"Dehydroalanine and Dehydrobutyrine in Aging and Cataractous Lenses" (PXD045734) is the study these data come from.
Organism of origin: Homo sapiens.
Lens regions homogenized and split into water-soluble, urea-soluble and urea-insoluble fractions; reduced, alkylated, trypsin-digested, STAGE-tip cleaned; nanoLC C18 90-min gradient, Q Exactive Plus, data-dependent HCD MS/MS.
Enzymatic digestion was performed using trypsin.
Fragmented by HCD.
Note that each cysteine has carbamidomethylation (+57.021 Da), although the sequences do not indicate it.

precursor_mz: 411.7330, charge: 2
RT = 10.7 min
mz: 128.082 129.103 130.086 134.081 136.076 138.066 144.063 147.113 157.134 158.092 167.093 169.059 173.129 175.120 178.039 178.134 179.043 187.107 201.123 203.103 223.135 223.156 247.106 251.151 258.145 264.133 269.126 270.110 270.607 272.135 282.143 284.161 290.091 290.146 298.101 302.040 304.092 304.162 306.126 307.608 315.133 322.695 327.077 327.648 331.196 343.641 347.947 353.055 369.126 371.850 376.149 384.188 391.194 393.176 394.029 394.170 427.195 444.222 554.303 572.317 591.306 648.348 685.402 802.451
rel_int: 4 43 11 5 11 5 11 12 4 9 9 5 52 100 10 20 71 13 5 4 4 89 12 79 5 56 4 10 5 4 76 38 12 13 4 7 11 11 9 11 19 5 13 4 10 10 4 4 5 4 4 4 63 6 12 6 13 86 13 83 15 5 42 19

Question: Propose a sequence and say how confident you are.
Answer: HLKPGDR
Conf.: high, 99%

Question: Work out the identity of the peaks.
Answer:
158.092	y1-17
175.120	y1
223.156	a2
251.151	b2
270.110	int. PGD
272.135	y2-18
290.146	y2
427.195	y4-17
444.222	y4
554.303	y5-18
572.317	y5
648.348	b6
685.402	y6

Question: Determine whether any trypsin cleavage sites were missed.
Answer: No site was missed.